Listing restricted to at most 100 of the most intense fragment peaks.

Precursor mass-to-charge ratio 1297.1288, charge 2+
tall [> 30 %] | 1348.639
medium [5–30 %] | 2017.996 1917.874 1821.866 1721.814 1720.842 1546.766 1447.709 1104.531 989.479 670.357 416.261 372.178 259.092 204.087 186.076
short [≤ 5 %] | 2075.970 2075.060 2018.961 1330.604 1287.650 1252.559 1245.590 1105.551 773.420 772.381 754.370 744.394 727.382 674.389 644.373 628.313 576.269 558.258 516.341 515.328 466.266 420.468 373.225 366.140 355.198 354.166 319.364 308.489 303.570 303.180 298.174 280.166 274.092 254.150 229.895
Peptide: EEIFGPVTC[Propionamide]VVPFDSEEEVIQR
Reliability: firm, 99%
Molecular formula: C115H177N27O39S
Calculated monoisotopic mass: 2592.2418 Da
Precursor error: +0.5 ppm
Explained intensity: 75%
Backbone bonds with an ion: 15 of 21
Observed mass: 2592.243 Da
Order not shown by the fragments: F4-G5, P6-V7, P12-F13, S15-E16, Q21-R22
Labelled peaks: [(303.180, "y2"), (416.261, "y3"), (515.328, "y4"), (644.373, "y5"), (773.420, "y6"), (989.479, "y8"), (1104.531, "y9"), (1348.639, "y11"), (1447.709, "y12"), (1546.766, "y13"), (1720.842, "y14"), (1821.866, "y15"), (2017.996, "y17"), (259.092, "b2"), (372.178, "b3"), (576.269, "b5"), (772.381, "b7"), (1330.604, "y11-H2O"), (354.166, "b3-H2O"), (558.258, "b5-H2O"), (754.370, "b7-H2O"), (744.394, "a7"), (254.150, "GPV internal"), (280.166, "PVT-H2O internal"), (298.174, "PVT internal"), (355.198, "GPVT internal"), (670.357, "PVTC[Propionamide]VV internal")]

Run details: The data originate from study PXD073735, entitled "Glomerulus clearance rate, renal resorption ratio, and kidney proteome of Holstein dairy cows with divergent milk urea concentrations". Sample species: Bos taurus. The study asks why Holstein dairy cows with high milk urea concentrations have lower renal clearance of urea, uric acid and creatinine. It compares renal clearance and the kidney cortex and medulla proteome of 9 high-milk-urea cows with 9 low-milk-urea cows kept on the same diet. The protease used was trypsin. Measurements were performed with Q Exactive HF as the instrument.